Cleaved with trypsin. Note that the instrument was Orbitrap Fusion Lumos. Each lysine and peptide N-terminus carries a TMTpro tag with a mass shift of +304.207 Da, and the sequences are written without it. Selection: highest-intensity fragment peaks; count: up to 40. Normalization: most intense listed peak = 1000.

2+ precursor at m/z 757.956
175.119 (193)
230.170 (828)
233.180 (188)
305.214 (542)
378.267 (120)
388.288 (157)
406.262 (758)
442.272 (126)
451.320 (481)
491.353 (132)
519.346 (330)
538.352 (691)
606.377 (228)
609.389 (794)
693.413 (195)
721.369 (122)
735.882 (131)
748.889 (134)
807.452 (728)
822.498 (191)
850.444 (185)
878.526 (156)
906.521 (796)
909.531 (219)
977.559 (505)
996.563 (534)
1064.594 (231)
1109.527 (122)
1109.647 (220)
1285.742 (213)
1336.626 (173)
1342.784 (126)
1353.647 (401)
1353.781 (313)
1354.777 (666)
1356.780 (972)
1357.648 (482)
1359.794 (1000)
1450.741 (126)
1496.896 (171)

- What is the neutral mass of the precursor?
  Take the m/z, subtract 1.00728, multiply what remains by 2, and you get 1513.897 Da.

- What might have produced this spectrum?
  TISSNVASK
Match confidence: 99%

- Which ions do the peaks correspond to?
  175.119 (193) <n/a>
230.170 (828) <n/a>
233.180 (188) <n/a>
305.214 (542) <tag ion>
378.267 (120) <a1>
388.288 (157) <n/a>
406.262 (758) <b1>
442.272 (126) <n/a>
451.320 (481) <y1>
491.353 (132) <a2>
519.346 (330) <b2>
538.352 (691) <y2>
606.377 (228) <b3>
609.389 (794) <y3>
693.413 (195) <b4>
721.369 (122) <n/a>
735.882 (131) <n/a>
748.889 (134) <n/a>
807.452 (728) <b5>
822.498 (191) <y5>
850.444 (185) <n/a>
878.526 (156) <a6>
906.521 (796) <b6>
909.531 (219) <y6>
977.559 (505) <b7>
996.563 (534) <y7>
1064.594 (231) <b8>
1109.527 (122) <n/a>
1109.647 (220) <y8>
1285.742 (213) <n/a>
1336.626 (173) <n/a>
1342.784 (126) <n/a>
1353.647 (401) <n/a>
1353.781 (313) <n/a>
1354.777 (666) <n/a>
1356.780 (972) <n/a>
1357.648 (482) <n/a>
1359.794 (1000) <n/a>
1450.741 (126) <n/a>
1496.896 (171) <n/a>

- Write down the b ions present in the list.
  b1, b2, b3, b4, b5, b6, b7 and b8.

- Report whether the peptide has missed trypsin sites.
  There are none.